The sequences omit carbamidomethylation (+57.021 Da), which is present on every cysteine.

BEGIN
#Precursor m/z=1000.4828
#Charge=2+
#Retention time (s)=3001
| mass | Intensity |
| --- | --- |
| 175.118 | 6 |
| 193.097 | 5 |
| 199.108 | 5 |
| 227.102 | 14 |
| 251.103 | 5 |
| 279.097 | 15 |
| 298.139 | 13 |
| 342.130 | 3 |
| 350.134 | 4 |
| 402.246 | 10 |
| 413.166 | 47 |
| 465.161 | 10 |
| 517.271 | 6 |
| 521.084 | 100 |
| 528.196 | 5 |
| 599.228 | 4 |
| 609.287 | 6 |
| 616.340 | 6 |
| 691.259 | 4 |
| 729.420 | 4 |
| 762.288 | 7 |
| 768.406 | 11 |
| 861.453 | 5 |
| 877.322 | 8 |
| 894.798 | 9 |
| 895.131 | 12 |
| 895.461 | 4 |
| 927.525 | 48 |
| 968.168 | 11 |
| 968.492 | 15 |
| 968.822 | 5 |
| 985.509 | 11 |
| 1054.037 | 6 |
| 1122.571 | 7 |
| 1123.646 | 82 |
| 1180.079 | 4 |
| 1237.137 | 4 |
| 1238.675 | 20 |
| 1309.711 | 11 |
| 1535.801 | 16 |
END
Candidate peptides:
1) YDADPEADPVPTIVDINR | secure, 99%
PTMs: none | Calculated monoisotopic mass: 1998.9535 Da | Error: -1.2 ppm | Bonds covered: 12 of 17 | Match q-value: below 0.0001 | From protein: Myo-inositol-hexaphosphate 3-phosphohydrolase (CCNA_01353, A0A0H3C7P7) | Neutral mass: 1998.951 Da | Stretches of unproven order: Y1-D2, P5-E6, P9-V10, P11-T12, I16-N17
Peaks accounted for: 175.118 is y1, 199.108 is internal-PT, 227.102 is internal-PE, 251.103 is a2, 279.097 is b2, 298.139 is internal-PEA, 342.130 is internal-DPE, 350.134 is b3, 402.246 is y3, 413.166 is internal-ADPE, 465.161 is b4, 517.271 is y4, 609.287 is internal-PEADPV, 616.340 is y5, 691.259 is b6, 729.420 is y6, 762.288 is b7, 768.406 is y14²⁺, 877.322 is b8, 927.525 is y8, 1123.646 is y10, 1238.675 is y11, 1309.711 is y12, 1535.801 is y14

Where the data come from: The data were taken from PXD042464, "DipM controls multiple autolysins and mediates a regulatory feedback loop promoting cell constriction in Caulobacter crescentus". Source species: Caulobacter vibrioides. Conditions of this sample: strain: NA1000 derivative; material: cells; extract: anti-FLAG co-immunoprecipitation after formaldehyde crosslinking. For digestion, trypsin was used. Spectra were acquired by HCD fragmentation; the instrument was Q Exactive Plus.